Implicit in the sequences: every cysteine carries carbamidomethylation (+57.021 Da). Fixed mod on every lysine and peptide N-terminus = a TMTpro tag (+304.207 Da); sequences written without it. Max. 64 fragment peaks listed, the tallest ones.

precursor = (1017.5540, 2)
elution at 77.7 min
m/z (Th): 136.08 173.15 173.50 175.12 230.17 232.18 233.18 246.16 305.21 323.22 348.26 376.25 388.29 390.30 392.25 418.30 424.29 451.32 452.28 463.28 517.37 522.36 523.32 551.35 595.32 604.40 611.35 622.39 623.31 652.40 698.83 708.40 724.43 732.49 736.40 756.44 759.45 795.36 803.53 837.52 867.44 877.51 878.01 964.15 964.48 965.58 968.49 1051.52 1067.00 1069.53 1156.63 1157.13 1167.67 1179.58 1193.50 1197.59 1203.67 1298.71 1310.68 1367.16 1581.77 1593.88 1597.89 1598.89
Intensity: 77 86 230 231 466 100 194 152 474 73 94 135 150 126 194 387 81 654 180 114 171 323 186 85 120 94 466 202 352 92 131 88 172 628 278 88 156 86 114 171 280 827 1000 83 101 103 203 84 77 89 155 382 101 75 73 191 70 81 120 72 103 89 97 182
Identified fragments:
451.32 y1 +K
611.35 y2 +C
724.43 y3 +I
837.52 y4 +L
965.58 y5 +Q
1167.67 y7 +TT
1298.71 y8 +M
392.25 b1 +S
463.28 b2 +A
623.31 b3 +C
736.40 b4 +L
867.44 b5 +M
968.49 b6 +T
1069.53 b7 +T
1197.59 b8 +Q
1310.68 b9 +L
1051.52 b7-H2O
1179.58 b8-H2O
595.32 a3
708.40 a4
305.21 whole tag
Leading candidate: SACLMTTQLICK, probability 0.99
Modified residues: only the fixed ones
Molecular formula: C74[13C]14H154N18[15N]4O25S3
Calculated monoisotopic mass: 2033.0969 Da
Mass error: -1.7 ppm
Matched intensity: 34%
Bonds covered: 11 of 11
Species: Rattus norvegicus
Precursor neutral mass: 2033.093 Da
Order not shown by the fragments: none

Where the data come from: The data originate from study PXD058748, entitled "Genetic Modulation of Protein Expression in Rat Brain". Sample species: Rattus norvegicus. Recorded for this sample: material: whole brain. The proteins underwent trypsin digestion. Peptides were fragmented with HCD and the spectra were recorded on Orbitrap Fusion.